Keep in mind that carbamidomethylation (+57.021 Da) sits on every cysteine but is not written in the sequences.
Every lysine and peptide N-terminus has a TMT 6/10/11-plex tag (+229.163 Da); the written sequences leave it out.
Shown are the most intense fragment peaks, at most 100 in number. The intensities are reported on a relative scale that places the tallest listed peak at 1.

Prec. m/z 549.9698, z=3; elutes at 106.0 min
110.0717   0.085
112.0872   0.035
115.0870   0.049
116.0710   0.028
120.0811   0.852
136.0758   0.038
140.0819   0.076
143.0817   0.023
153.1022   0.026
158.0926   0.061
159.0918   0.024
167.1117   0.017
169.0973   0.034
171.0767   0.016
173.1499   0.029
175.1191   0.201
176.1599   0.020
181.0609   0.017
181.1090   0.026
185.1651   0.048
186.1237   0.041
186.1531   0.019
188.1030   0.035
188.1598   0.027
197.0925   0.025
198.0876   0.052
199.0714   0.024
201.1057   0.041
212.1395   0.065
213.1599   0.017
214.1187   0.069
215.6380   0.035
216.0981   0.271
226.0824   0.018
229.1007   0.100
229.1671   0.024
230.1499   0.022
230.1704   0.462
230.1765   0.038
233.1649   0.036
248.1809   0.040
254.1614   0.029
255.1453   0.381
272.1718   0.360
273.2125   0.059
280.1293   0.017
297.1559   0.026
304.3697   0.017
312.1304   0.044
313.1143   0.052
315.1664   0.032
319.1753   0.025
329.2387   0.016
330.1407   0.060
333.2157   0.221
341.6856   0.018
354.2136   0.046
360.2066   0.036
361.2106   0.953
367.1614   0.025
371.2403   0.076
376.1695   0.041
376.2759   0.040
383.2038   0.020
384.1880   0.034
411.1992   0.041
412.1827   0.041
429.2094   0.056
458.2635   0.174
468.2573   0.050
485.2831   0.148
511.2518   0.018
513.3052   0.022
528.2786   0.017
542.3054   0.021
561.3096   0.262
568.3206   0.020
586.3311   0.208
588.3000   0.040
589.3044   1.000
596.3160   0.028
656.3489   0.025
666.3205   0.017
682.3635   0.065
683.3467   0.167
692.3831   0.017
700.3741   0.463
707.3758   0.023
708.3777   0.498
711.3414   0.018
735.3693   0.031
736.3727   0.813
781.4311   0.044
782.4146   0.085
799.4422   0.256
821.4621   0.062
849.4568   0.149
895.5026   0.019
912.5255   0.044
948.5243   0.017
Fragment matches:
| m/z | ion |
|---|---|
| 112.09 | immonium R-NH3 |
| 120.08 | immonium F |
| 158.09 | y(1)-NH3+ |
| 175.12 | y(1)+ |
| 185.17 | internal IV-CO |
| 186.12 | y(3)++ |
| 188.10 | internal NT-CO |
| 198.09 | internal NT-H2O |
| 201.11 | internal PM-CO |
| 213.16 | internal IV |
| 214.12 | internal VN |
| 216.10 | internal NT |
| 229.10 | internal PM |
| 230.17 | cleaved tag |
| 254.16 | y(2)-H2O+ |
| 255.15 | y(2)-NH3+ |
| 272.17 | y(2)+ |
| 297.16 | internal VNT-H2O |
| 312.13 | internal NTN-H2O |
| 315.17 | internal VNT |
| 330.14 | internal NTN |
| 333.22 | a(1)+ |
| 341.69 | y(6)-H2O++ |
| 354.21 | y(3)-NH3+ |
| 361.21 | b(1)+ |
| 371.24 | y(3)+ |
| 376.17 | internal PMF |
| 429.21 | internal VNTN |
| 458.26 | b(2)+ |
| 468.26 | y(4)-NH3+ |
| 485.28 | y(4)+ |
| 561.31 | a(3)+ |
| 568.32 | y(5)-H2O+ |
| 586.33 | y(5)+ |
| 589.30 | b(3)+ |
| 682.36 | y(6)-H2O+ |
| 683.35 | y(6)-NH3+ |
| 700.37 | y(6)+ |
| 708.38 | a(4)+ |
| 736.37 | b(4)+ |
| 781.43 | y(7)-H2O+ |
| 782.41 | y(7)-NH3+ |
| 799.44 | y(7)+ |
| 821.46 | a(5)+ |
| 849.46 | b(5)+ |
| 895.50 | y(8)-NH3+ |
| 912.53 | y(8)+ |
| 948.52 | b(6)+ |
Assignment: MPMFIVNTNVPR (prob. 0.99)
Modifications: only the fixed ones; Calculated mass: 1646.8839 Da; Precursor error: +2.2 ppm; Intensity explained: 85%; Bond coverage: 11 of 11; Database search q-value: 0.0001

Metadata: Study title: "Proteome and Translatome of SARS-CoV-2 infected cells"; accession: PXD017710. The sample was sourced from Homo sapiens. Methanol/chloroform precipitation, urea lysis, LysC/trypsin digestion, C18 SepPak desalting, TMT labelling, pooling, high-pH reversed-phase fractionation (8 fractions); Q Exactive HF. Recorded for this sample: run type: fraction series; material: cells; fraction: 8. Enzyme: trypsin. The instrument in this experiment was Q Exactive HF; ions were fragmented by HCD.